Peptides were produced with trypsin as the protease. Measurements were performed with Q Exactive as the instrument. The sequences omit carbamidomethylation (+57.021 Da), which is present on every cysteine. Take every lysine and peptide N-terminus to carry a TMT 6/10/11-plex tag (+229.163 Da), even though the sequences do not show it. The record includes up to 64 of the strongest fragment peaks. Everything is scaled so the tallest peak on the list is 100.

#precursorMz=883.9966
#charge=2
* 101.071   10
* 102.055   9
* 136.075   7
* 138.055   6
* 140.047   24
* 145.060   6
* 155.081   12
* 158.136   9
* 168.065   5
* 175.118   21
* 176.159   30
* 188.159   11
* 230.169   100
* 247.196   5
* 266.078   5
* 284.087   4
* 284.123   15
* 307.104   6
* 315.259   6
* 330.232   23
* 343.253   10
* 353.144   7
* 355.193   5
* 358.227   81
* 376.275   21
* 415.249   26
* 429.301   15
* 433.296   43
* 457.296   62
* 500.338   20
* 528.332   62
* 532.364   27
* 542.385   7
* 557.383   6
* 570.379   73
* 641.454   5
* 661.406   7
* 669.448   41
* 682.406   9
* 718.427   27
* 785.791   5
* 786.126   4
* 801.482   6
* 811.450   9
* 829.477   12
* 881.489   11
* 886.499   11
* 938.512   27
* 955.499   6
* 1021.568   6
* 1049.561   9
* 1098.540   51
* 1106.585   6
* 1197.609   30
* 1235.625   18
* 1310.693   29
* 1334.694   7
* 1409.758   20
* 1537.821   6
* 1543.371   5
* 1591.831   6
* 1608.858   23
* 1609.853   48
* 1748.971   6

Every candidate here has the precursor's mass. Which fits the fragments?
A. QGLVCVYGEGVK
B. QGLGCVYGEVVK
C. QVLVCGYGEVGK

Answer: C
Matches among the b and y ions: 13 for A, 5 for B and 21 for C.

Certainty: 0.99
Assigned peaks:
376.275 y1 +K
433.296 y2 +G
532.364 y3 +V
661.406 y4 +E
718.427 y5 +G
881.489 y6 +Y
938.512 y7 +G
1098.540 y8 +C
1197.609 y9 +V
1310.693 y10 +L
1409.758 y11 +V
358.227 b1 +Q
457.296 b2 +V
570.379 b3 +L
669.448 b4 +V
829.477 b5 +C
886.499 b6 +G
1049.561 b7 +Y
1106.585 b8 +G
1235.625 b9 +E
1334.694 b10 +V
330.232 a1
429.301 a2
542.385 a3
641.454 a4
801.482 a5
1021.568 a7
101.071 imm Q
102.055 imm E
136.075 imm Y
230.169 tag ion